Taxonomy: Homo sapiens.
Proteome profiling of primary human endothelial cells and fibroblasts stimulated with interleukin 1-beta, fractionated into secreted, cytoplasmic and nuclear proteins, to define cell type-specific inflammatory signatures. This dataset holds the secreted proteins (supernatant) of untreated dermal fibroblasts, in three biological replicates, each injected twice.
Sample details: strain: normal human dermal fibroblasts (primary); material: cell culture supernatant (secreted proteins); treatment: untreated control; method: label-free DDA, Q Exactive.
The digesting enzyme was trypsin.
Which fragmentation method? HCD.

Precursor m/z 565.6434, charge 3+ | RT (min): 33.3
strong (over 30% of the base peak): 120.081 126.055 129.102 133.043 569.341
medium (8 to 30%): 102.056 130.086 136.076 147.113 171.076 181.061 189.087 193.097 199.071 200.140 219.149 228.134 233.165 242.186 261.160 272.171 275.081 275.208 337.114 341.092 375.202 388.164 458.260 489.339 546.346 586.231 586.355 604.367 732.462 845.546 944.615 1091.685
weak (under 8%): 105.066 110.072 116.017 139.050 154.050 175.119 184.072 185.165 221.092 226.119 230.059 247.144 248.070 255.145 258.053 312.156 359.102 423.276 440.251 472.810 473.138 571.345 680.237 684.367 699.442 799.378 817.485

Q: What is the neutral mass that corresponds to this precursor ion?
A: 1693.908 Da, i.e. (m/z − 1.00728) × 3.

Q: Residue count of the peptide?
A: It has 14 residues.

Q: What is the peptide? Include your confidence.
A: ESC[+57.0215]NLFVLKDTLKK (99%)

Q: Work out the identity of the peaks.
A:
y(1)-H2O	129.102
imm. F	120.081
imm. C(cam)	133.043
y(1)	147.113
y(7)	845.546
y(1)-NH3	130.086
y(5)	604.367
y(6)	732.462
b(2)-H2O	199.071
y(8)	944.615
y(4)	489.339
y(2)	275.208
a(1)	102.056
internal-C[+57.0215]NL	388.164
y(9)	1091.685
a(2)	189.087
b(5)-H2O	586.231
y(5)-H2O	586.355
internal-NLF	375.202
y(9)²⁺	546.346
internal-LKDT	458.260
b(3)-H2O	359.102
y(8)²⁺	472.810
y(7)²⁺	423.276